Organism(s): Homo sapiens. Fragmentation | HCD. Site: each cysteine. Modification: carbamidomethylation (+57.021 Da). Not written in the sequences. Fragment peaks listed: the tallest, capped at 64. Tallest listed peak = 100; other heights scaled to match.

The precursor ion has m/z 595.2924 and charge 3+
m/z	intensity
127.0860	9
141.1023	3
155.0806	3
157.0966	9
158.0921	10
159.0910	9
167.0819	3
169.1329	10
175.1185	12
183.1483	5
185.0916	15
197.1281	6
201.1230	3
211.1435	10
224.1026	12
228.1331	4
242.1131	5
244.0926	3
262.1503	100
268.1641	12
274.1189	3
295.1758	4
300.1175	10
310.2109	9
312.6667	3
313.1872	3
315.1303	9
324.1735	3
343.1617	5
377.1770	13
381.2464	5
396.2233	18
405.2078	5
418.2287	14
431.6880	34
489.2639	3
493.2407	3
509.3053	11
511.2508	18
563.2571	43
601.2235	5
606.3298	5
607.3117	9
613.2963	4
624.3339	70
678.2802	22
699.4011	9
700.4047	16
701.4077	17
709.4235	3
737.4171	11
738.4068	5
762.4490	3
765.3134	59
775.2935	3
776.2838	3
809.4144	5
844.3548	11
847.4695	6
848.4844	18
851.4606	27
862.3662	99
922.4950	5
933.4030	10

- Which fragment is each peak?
  y1 +R: 175.1185
y2 +S: 262.1503
y3 +D: 377.1770
y4 +W: 563.2571
y5 +D: 678.2802
y6 +S: 765.3134
y7 +P: 862.3662
y7^2+: 431.6880
y8 +A: 933.4030
b2 +IP: 211.1435
b3 +V: 310.2109
b4 +A: 381.2464
b5 +Q: 509.3053
b6 +D: 624.3339
b7 +L: 737.4171
b8 +N: 851.4606
b9 +A: 922.4950
y1-NH3: 158.0921
y7-H2O: 844.3548
b6-NH3: 607.3117
a2: 183.1483
a7: 709.4235
internal PS-CO: 157.0966
internal PS-H2O: 167.0819
internal PV-CO: 169.1329
internal PS: 185.0916
internal PV: 197.1281
internal LN: 228.1331
internal QD: 244.0926
internal PVA: 268.1641
internal PSD: 300.1175
internal AQD: 315.1303
internal DLN: 343.1617
internal PVAQ: 396.2233
internal PVAQD: 511.2508
internal PSDWD: 601.2235
Imm-W: 159.0910

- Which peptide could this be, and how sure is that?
  IPVAQDLNAPSDWDSR
Confidence: almost certain
Could also be: -

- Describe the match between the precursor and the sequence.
  The deviation from the calculated m/z of 595.2918 is +0.9 ppm.

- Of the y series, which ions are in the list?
  y1, y2, y3, y4, y5, y6, y7 and y8.

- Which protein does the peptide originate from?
  Osteopontin (SPP1, P10451), residues 205 to 220.

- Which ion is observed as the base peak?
  It is y2 at m/z 262.1503: the last 2 residues (SR), charge 1+.